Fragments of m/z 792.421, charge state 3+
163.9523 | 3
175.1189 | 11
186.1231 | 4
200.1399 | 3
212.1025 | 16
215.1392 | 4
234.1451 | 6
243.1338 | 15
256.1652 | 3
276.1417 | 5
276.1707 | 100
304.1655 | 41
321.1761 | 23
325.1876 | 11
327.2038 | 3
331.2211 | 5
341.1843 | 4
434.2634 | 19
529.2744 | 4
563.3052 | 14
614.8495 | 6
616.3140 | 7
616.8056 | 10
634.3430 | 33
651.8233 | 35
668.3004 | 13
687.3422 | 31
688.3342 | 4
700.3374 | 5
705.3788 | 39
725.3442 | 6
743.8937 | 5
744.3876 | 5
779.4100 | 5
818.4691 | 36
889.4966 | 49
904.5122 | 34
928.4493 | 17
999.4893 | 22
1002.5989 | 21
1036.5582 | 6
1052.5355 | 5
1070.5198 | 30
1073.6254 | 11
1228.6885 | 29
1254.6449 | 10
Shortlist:
  (+57.02)-VFPDKEVMLDAALALAAEISSK - 0.60
  none of these - 0.40
Observed mass: 2374.241 Da
Peak annotations: 215.1392 is internal-EI-CO; 234.1451 is y2; 243.1338 is internal-EI; 256.1652 is internal-AAL; 276.1707 is a2; 304.1655 is b2; 321.1761 is y3; 327.2038 is internal-AALA; 341.1843 is internal-PDK; 434.2634 is y4; 563.3052 is y5; 616.3140 is b10++; 634.3430 is y6; 651.8233 is b11++; 687.3422 is b12++; 700.3374 is internal-PDKEVM; 705.3788 is y7; 743.8937 is b13++; 779.4100 is b14++; 818.4691 is y8; 889.4966 is y9; 1002.5989 is y10; 1036.5582 is y20++; 1073.6254 is y11

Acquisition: The sample under study is from Homo sapiens. Recorded for this sample: strain: HepG2; material: cells; genotype: overexpression of Flag/SBP-tagged PHF2; extract: streptavidin affinity pull-down; treatment: bait: Flag/SBP-PHF2. The protease used was trypsin. Instrument: Q Exactive; fragmentation: HCD.